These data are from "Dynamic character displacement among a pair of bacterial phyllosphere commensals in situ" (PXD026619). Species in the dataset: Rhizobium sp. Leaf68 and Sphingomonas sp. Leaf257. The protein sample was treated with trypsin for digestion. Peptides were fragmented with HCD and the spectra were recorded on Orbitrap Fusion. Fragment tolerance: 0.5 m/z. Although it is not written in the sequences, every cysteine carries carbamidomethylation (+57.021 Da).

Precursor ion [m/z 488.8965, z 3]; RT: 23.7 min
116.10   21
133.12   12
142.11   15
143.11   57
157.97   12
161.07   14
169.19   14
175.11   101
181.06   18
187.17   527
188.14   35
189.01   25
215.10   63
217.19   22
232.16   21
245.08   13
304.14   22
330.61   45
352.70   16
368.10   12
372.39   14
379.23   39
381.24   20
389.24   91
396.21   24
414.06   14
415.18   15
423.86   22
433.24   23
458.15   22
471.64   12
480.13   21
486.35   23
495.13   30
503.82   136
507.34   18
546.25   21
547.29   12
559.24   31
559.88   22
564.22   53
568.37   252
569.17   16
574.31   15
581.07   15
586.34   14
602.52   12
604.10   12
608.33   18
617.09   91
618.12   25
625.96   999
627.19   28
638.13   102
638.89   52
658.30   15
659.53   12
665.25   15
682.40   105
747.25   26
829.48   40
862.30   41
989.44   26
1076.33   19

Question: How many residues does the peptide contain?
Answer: Number of residues: 12.

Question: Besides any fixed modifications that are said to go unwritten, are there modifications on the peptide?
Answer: No, nothing to report.

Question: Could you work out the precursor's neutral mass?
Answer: The expression (m/z − 1.00728) × 3 evaluates to 1463.668 Da.

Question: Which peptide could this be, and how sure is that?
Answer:
1. TLDECGERDTLR: very high, 99%

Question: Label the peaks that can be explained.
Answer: 175.11 y1; 187.17 a2; 215.10 b2; 389.24 y3; 423.86 y7^2; 486.35 y4-H2O; 503.82 y8^2; 559.24 y9-H2O^2; 568.37 y9^2; 617.09 y10-H2O^2 or y10-NH3^2; 625.96 y10^2; 682.40 y11^2; 989.44 y8-NH3